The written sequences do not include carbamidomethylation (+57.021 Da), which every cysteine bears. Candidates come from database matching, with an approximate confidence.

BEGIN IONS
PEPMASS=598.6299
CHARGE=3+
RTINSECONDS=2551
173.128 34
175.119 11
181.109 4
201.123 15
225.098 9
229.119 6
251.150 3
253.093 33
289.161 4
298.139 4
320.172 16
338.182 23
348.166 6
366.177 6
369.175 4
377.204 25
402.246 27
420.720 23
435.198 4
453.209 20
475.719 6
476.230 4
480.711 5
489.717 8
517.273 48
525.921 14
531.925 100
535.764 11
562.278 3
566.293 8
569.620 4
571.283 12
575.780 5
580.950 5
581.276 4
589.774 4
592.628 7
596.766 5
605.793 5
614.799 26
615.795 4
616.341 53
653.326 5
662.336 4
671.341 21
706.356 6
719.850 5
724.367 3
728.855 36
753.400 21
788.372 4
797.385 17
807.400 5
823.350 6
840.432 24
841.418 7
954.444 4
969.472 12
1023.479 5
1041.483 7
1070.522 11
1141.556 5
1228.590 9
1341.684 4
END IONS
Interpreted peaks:
  173.128 a2
  175.119 y1
  201.123 b2
  225.098 int(SH)
  229.119 int(DL)
  251.150 int(LH)
  253.093 int(HD)
  289.161 y2
  320.172 b3-H2O
  338.182 b3
  366.177 int(LHD)
  377.204 y6 2+
  402.246 y3
  420.720 y7 2+
  435.198 b4-H2O
  453.209 b4
  517.273 y4
  531.925 y14 3+
  535.764 y9 2+
  562.278 y10-H2O 2+
  566.293 b5
  569.620 y15 3+
  571.283 y10 2+
  589.774 b11 2+
  592.628 precursor-H2O 3+
  605.793 y11-H2O 2+
  614.799 y11 2+
  616.341 y5
  653.326 b6
  662.336 y12-H2O 2+
  671.341 y12 2+
  706.356 b7-H2O
  719.850 y13-H2O 2+
  724.367 b7
  728.855 y13 2+
  753.400 y6
  788.372 y14-H2O 2+
  797.385 y14 2+
  807.400 b8-H2O
  840.432 y7
  954.444 b9
  969.472 y8
  1023.479 b10-H2O
  1041.483 b10
  1070.522 y9
  1141.556 y10
  1228.590 y11
  1341.684 y12
Putative peptide: SLHDLSATESHVDLNR (99%)
Precursor mass error: -1.4 ppm | Share of listed intensity explained: 89% | Backbone bonds with an ion: 15 of 15 | Precursor neutral mass: 1792.868 Da | Stretches of unproven order: none

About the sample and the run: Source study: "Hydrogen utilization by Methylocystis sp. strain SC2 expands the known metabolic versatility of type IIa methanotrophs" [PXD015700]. The sample material stems from Methylocystis hydrogenophila. Cleaved with trypsin. Instrument of acquisition: Q Exactive.